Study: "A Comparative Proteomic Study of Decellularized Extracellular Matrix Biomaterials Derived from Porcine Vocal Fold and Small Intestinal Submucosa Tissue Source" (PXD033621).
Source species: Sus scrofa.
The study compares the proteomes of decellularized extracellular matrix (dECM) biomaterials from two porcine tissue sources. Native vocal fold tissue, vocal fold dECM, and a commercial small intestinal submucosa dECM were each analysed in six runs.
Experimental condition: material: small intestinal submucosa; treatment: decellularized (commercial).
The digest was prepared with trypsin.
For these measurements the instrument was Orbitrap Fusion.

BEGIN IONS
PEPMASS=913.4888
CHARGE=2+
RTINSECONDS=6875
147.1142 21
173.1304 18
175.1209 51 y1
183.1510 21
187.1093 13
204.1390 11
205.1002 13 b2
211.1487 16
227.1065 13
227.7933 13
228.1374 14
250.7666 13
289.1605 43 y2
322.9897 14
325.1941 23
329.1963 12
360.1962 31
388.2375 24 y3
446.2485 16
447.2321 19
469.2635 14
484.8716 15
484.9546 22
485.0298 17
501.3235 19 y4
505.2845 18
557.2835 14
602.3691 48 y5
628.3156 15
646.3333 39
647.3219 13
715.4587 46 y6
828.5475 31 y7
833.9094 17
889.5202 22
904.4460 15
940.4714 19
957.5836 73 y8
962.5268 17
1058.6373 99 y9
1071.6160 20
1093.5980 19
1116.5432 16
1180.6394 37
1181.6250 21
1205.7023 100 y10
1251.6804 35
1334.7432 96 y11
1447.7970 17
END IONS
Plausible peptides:
1) FGSSLEFTELLTLVNR: 0.99
Elemental formula: C83H132N20O26
Intensity explained: 48%
Cleavages seen: 12 of 15
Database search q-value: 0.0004
Precursor neutral mass: 1824.963 Da
Residues whose order the peaks leave open: F1-G2, S3-L5